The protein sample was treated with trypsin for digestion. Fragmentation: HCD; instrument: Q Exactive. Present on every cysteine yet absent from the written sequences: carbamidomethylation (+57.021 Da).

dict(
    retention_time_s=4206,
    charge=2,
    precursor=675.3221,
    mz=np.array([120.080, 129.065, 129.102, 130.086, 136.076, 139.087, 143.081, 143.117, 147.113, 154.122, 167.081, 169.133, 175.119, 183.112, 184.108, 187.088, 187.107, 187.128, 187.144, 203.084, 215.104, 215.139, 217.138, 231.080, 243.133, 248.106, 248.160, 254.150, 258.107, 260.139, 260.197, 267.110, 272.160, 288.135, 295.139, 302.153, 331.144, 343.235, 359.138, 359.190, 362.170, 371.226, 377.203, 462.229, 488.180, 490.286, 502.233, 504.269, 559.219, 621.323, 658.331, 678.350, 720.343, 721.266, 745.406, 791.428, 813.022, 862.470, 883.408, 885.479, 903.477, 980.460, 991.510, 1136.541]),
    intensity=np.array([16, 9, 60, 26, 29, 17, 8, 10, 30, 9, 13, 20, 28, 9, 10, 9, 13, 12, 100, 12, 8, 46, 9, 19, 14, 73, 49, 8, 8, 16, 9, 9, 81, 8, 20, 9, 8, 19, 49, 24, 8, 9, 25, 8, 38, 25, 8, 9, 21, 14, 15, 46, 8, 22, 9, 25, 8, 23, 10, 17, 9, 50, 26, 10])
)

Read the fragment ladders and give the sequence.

At charge 2+, a precursor m/z of 675.3221 gives a neutral mass of 1348.630 Da.

Start at 19.018 (water plus a proton) and follow the y series from the C-terminus:
y1 147.113: +128.095 = K
y2 248.160: +101.047 = T
y3 377.203: +129.043 = E
y4 490.286: +113.083 = L/I
y5 621.323: +131.037 = M
y6 678.350: +57.027 = G
y7 791.428: +113.078 = L/I
y8 862.470: +71.042 = A
y9 991.510: +129.040 = E
Difference between MH+ and the last y ion: 358.13 = a gap that this step does not resolve

The b ladder begins at 1.007 (a proton) and is read from the N-terminus:
b2 231.080: +230.073 = perhaps D + D, or E + T (order unknown)
b3 359.138: +128.058 = Q
b4 488.180: +129.042 = E
b5 559.219: +71.039 = A

What the steps support is {230.073}QEALGMLETK; they leave the rest open. L = Leu or Ile.

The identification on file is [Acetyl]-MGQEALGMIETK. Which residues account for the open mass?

230.073 Da is [Acetyl]-MG, whose residues add up to 230.073.
Its calculated mass is 1348.637 Da, and the precursor gives 1348.630.

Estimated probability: 90%
Ion assignments:
mz,ion
147.113,y1 +K
248.160,y2 +T
377.203,y3 +E
490.286,y4 +I
621.323,y5 +M
678.350,y6 +G
791.428,y7 +L
862.470,y8 +A
991.510,y9 +E
231.080,b2 +[Acetyl]-MG
359.138,b3 +Q
488.180,b4 +E
559.219,b5 +A
129.102,y1-H2O
130.086,y1-NH3
359.190,y3-H2O
203.084,a2
331.144,a3
302.153,internal LGM